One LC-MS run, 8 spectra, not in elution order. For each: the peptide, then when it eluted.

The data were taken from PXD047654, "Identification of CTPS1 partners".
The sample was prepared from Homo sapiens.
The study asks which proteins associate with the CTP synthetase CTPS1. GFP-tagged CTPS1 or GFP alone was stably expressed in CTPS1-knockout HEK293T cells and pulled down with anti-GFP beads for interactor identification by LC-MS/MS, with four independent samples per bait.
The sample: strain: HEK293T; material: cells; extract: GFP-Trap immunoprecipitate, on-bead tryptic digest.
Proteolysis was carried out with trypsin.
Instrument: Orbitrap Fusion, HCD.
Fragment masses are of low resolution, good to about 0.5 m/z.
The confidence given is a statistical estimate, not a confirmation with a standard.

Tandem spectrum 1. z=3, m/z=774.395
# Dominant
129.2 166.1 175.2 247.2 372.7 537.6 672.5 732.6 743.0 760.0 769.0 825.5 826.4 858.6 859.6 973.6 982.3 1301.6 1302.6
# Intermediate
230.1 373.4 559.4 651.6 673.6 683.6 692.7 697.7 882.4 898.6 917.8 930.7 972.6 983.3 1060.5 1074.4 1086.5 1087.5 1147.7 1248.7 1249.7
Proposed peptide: SQTRRDTVETSSDSVIAEIAR, high
Ion assignments: 732.6 [b13++]; 982.3 [b18++]; 825.5 [b15++]; 858.6 [y8]; 372.7 [b6++]; 537.6 [b9++]; 175.2 [y1]; 859.6 [y8 M+1]; 672.5 [y6]; 973.6 [y9]; 559.4 [y5]; 1074.4 [b20++]; 1060.5 [y10]; 917.8 [b17++]; 882.4 [b16++]; 1147.7 [y11]; 692.7 [b19+++]; 1248.7 [y12]
RT: 38.3 min

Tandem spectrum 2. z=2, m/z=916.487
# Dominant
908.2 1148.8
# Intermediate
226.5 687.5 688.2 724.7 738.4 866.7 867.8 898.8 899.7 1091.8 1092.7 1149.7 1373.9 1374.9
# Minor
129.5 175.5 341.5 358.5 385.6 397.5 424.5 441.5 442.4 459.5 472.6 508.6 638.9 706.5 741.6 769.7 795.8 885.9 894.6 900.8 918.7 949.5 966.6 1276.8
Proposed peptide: QNDTPKGPQPPTVSPIR, high
Ion assignments: 1148.8 [y11]; 866.7 [y8]; 1091.8 [y10]; 1373.9 [y13]; 687.5 [y13++]; 738.4 [y14++]; 1149.7 [y11 M+1]; 1374.9 [y13 M+1]; 867.8 [y8 M+1]; 1092.7 [y10 M+1]; 459.5 [b4]; 472.6 [y4]; 442.4 [b4-NH3]; 1276.8 [y12]; 175.5 [y1]; 966.6 [b9]; 795.8 [y15++]; 769.7 [y7]; 385.6 [y3]; 441.5 [b4-H2O]; 949.5 [b9-NH3]; 741.6 [b7]; 341.5 [b3-NH3]
RT: 31.2 min

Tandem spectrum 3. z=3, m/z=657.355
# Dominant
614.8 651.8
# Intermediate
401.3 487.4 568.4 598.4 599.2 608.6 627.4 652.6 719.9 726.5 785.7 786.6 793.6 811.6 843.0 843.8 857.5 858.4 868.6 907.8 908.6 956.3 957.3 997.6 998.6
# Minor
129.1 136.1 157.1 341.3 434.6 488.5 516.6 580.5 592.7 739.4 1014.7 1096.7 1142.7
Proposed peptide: REVLEALGEVMVSRPRE, high
Ion assignments: 614.8 [b11++]; 651.8 [precursor-H2O+++]; 487.4 [y8++]; 997.6 [b9]; 608.6 [b16+++]; 627.4 [b5]; 907.8 [y16++]; 857.5 [y7-NH3]; 843.0 [y15++]; 998.6 [b9 M+1]; 726.5 [y6-NH3]; 785.7 [b14++]; 811.6 [b7]; 868.6 [b8]; 401.3 [y3]; 858.4 [y7-NH3 M+1]; 1096.7 [b10]; 580.5 [y10++]; 1142.7 [y10-NH3]
RT: 54.4 min

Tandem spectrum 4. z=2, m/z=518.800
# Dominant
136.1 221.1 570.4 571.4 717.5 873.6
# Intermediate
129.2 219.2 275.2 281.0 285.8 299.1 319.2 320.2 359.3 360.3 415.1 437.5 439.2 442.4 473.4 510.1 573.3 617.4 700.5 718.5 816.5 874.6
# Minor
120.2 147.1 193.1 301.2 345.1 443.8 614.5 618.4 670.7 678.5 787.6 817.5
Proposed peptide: YGVFPLRGK, high
Ion assignments: 570.4 [y5]; 717.5 [y6]; 221.1 [b2]; 571.4 [y5 M+1]; 873.6 [y8]; 718.5 [y6 M+1]; 320.2 [b3]; 359.3 [y6++]; 285.8 [y5++]; 473.4 [y4]; 874.6 [y8 M+1]; 816.5 [y7]; 129.2 [y1-H2O]; 700.5 [y6-NH3]; 817.5 [y7 M+1]; 120.2 [imm. F]; 193.1 [a2]; 147.1 [y1]
RT: 30.3 min

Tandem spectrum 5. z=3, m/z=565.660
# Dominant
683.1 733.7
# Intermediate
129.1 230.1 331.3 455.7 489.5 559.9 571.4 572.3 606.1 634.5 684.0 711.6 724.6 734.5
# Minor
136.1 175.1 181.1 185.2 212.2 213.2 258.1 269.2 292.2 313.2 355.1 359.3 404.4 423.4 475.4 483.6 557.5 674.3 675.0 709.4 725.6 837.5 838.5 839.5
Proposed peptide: TKTPGPGAQSALRALAR, high
Ion assignments: 683.1 [y14++]; 733.7 [y15++]; 230.1 [b2]; 724.6 [y15-H2O++]; 634.5 [y13++]; 606.1 [y12++]; 331.3 [b3]; 559.9 [precursor-H2O+++]; 838.5 [b9]; 557.5 [y11++]; 175.1 [y1]; 359.3 [y3]; 313.2 [b3-H2O]; 839.5 [b9 M+1]
RT: 25.0 min

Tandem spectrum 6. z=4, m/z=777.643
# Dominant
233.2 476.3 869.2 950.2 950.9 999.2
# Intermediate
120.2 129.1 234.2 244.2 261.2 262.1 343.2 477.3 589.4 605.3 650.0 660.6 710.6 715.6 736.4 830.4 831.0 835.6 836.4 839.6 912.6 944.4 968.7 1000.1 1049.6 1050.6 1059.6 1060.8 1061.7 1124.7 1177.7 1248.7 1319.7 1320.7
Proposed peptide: LFNEVQEKAIEEQMVAAKDVVMEPTMK, high
Ion assignments: 950.2 [y25+++]; 233.2 [a2]; 999.2 [y26+++]; 476.3 [y4]; 869.2 [y23+++]; 1060.8 [y19++]; 968.7 [y17++]; 1049.6 [y9]; 261.2 [b2]; 835.6 [y7]; 736.4 [y6]; 1319.7 [y12]; 660.6 [y12++]; 1050.6 [y9 M+1]; 1059.6 [b9]; 120.2 [imm. F]; 839.6 [y15++]; 477.3 [y4 M+1]; 1124.7 [y20++]; 1177.7 [y10]; 589.4 [y10++]; 1248.7 [y11]; 1320.7 [y12 M+1]; 605.3 [y5]
RT: 81.0 min

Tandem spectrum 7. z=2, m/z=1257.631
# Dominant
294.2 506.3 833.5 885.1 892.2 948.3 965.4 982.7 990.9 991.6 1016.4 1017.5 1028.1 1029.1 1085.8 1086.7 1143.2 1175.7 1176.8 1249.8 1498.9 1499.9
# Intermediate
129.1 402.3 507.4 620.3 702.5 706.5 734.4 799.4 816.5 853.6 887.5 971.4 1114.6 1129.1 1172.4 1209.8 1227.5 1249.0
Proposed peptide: TADNATKNAEPLINLDVNNPDFK, high
Ion assignments: 1016.4 [b10]; 506.3 [y4]; 1017.5 [b10 M+1]; 1175.7 [y10]; 948.3 [b18++]; 1498.9 [y13]; 833.5 [y7]; 1499.9 [y13 M+1]; 294.2 [y2]; 1176.8 [y10 M+1]; 620.3 [y5]; 816.5 [b8]; 887.5 [b9]; 734.4 [y6]; 1249.0 [precursor-H2O++]; 971.4 [y17++]; 507.4 [y4 M+1]; 702.5 [b7]; 129.1 [y1-H2O]; 799.4 [b8-NH3]; 402.3 [b4]
RT: 63.3 min

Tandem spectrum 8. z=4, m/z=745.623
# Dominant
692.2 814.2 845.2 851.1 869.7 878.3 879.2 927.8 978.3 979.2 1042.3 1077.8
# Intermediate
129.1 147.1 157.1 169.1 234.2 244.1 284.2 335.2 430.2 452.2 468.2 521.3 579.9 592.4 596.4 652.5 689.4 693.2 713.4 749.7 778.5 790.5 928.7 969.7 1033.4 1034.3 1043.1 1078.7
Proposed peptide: SSSPAPADIAQTVQEDLRTFSWASVTSK, high
Ion assignments: 878.3 [y15++]; 978.3 [y17++]; 927.8 [y16++]; 1042.3 [y18++]; 692.2 [y12++]; 851.1 [y23+++]; 814.2 [y14++]; 1077.8 [y19++]; 521.3 [y5]; 244.1 [b3-H2O]; 335.2 [y3]; 749.7 [y13++]; 713.4 [b8]; 157.1 [b2-H2O]; 234.2 [y2]; 592.4 [y6]; 778.5 [y7]; 430.2 [b5]; 147.1 [y1]; 652.5 [y17+++]; 129.1 [y1-H2O]; 790.5 [b16-H2O++]
RT: 104.7 min